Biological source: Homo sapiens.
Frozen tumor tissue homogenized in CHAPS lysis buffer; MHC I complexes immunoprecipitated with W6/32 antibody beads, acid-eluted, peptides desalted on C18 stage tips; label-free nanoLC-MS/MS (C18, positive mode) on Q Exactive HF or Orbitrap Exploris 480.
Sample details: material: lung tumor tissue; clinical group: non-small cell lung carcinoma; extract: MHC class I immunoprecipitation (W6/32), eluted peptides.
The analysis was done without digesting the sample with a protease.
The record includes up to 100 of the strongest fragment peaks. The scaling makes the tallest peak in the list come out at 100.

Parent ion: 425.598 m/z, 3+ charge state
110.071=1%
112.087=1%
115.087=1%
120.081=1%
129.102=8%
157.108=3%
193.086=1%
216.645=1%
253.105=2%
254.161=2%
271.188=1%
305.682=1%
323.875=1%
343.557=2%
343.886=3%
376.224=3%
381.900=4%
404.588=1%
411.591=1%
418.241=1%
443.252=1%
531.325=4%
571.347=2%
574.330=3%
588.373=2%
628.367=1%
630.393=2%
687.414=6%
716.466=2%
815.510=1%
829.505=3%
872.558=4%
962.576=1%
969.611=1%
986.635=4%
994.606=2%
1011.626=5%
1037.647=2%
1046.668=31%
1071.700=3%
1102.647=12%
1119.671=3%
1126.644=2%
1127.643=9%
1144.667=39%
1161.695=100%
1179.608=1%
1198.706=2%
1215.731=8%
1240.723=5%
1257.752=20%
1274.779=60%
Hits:
* RRFKGVKRDL	90%
Mods: none
Explained intensity: 25%
Bond coverage: 6 of 9
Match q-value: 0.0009
Protein: Unconventional myosin-Ie (MYO1E, Q12965)
Measured neutral mass: 1273.772 Da
Matched peaks: 531.325 y4; 630.393 y5; 687.414 y6; 815.510 y7; 962.576 y8; 157.108 b2^2; 588.373 b4; 872.558 b7; 443.252 b3-NH3; 571.347 b4-NH3; 628.367 b5-NH3; 1011.626 b8-NH3; 1274.779 prec; 112.087 imm(R-NH3); 120.081 imm(F)